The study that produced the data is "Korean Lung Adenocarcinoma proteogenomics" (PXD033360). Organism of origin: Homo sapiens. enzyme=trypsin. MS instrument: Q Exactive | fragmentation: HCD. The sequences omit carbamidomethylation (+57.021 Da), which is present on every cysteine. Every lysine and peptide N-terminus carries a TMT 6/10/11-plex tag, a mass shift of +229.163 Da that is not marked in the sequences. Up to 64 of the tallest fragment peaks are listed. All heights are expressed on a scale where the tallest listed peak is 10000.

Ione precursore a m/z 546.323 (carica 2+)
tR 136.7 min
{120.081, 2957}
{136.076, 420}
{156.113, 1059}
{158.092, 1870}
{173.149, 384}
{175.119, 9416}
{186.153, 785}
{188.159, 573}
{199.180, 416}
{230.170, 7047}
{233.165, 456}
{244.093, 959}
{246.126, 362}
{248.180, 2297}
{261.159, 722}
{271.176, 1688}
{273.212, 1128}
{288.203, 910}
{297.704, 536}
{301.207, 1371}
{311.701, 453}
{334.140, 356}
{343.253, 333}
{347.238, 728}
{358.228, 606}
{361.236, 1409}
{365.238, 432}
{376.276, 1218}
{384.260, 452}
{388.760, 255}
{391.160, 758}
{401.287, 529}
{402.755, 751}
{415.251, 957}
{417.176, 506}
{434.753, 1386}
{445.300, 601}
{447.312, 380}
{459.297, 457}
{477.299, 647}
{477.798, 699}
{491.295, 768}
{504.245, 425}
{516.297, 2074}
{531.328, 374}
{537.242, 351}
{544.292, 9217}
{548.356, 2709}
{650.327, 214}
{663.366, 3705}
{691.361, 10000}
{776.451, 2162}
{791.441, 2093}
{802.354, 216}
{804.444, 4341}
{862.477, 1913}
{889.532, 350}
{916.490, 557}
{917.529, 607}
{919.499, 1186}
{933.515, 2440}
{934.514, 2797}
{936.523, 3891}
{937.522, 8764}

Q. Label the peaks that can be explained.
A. y1 +R = 175.12, y2 +L = 288.20, y3 +L = 401.29, y4 +F = 548.36, y7 +GGE = 791.44, b1 +A = 301.21, b2 +G = 358.23, b3 +G = 415.25, b4 +E = 544.29, b5 +F = 691.36, b6 +L = 804.44, b7 +L = 917.53, y1-NH3 = 158.09, y2-NH3 = 271.18, y3-NH3 = 384.26, y4-NH3 = 531.33, a1 = 273.21, a4 = 516.30, a5 = 663.37, a6 = 776.45, a7 = 889.53, internal FL-CO = 233.17, internal GGE = 244.09, internal FL = 261.16, internal GEF = 334.14, internal GGEF = 391.16, imm F = 120.08, whole tag = 230.17

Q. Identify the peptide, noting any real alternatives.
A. AGGEFLLR
Probability: 0.99

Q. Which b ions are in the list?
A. b1, b2, b3, b4, b5, b6 and b7.

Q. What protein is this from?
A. N-acylglucosamine 2-epimerase (RENBP, P51606), residues 96 to 103.